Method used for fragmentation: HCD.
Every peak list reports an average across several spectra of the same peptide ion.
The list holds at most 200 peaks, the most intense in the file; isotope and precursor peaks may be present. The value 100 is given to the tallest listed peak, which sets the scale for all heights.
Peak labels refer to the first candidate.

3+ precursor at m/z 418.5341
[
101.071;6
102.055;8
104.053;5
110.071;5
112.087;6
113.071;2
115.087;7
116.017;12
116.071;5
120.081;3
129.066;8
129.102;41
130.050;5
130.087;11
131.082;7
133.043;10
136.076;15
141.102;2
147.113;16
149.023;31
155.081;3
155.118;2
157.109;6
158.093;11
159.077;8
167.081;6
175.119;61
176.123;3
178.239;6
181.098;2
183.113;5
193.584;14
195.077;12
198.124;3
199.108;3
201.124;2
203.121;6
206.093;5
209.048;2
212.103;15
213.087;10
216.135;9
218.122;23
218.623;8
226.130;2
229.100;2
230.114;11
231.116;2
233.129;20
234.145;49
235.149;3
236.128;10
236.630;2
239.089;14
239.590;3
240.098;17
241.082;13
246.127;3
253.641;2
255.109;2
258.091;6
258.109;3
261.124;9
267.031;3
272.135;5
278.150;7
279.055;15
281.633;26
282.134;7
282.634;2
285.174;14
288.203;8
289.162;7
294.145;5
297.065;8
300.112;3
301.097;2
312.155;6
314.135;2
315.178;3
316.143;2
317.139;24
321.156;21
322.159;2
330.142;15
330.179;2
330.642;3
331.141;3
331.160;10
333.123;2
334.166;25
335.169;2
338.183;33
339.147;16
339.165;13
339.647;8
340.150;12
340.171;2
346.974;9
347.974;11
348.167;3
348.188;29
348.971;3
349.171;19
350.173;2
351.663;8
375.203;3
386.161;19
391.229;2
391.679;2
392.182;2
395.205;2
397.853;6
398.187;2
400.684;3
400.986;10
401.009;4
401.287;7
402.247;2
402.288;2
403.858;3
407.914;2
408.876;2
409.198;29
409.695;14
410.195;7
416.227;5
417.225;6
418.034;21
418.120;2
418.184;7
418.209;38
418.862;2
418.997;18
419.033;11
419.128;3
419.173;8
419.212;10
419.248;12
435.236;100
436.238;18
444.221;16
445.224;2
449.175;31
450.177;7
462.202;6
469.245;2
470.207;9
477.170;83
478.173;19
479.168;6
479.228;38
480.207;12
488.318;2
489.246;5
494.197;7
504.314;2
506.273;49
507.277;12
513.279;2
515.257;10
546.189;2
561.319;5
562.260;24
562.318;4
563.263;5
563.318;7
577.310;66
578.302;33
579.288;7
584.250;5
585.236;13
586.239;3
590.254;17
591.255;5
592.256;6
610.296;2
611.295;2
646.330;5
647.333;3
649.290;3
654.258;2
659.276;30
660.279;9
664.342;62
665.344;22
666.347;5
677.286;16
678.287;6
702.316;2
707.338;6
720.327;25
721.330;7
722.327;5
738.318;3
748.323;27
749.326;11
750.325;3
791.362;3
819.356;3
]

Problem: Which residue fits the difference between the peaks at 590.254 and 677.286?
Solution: Gap 87.032: serine (S), residue mass 87.032.

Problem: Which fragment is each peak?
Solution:
R-NH3 immonium	112.09
int SA-CO	131.08
C(cam) immonium	133.04
Y immonium	136.08
y1-H2O	157.11
y1-NH3	158.09
int SA	159.08
y1	175.12
y1 isotope	176.12
int IS-H2O	183.11
int IS	201.12
int SAA-H2O	212.10
y3^2	218.12
y3^2 isotope	218.62
int SAA	230.11
int SAA isotope	231.12
int PY-CO	233.13
b3^2	239.09
b3^2 isotope	239.59
y4^2	253.64
int PY	261.12
y5^2	289.16
b2-NH3	300.11
b2	317.14
y2-NH3	321.16
y2-NH3 isotope	322.16
b5-H2O^2	330.14
b5-H2O^2 isotope	330.64
y2	338.18
b5^2	339.15
b5^2 isotope	339.65
y3-H2O	417.23
y3	435.24
y3 isotope	436.24
a3	449.18
a3 isotope	450.18
b3	477.17
b3 isotope	478.17
b3 2nd isotope	479.17
y4-NH3	489.25
y4	506.27
y4 isotope	507.28
a4	562.26
a4 isotope	563.26
y5	577.31
b4	590.25
b4 isotope	591.26
y6-H2O	646.33
y6-H2O isotope	647.33
a5	649.29
b5-H2O	659.28
b5-H2O isotope	660.28
y6	664.34
y6 isotope	665.34
y6 2nd isotope	666.35
b5	677.29
b5 isotope	678.29
a6	720.33
a6 isotope	721.33
a6 2nd isotope	722.33
b6	748.32
b6 isotope	749.33
b6 2nd isotope	750.33
a7	791.36
b7	819.36

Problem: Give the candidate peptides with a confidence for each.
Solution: {"RC(cam)C(cam)ISAAPYR": "99%"}

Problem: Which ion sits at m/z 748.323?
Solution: The signal at m/z 748.323 corresponds to b6, namely the first 6 residues (RCCISA), charge 1+.

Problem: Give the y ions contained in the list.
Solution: y1, y2, y3, y4, y5 and y6.

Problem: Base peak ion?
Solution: Identity of m/z 435.236: y3 - the last 3 residues (PYR), charge 1+.

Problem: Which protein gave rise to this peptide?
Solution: Keratin, type II cuticular Hb5 (KRT85, P78386), residues 31 to 40.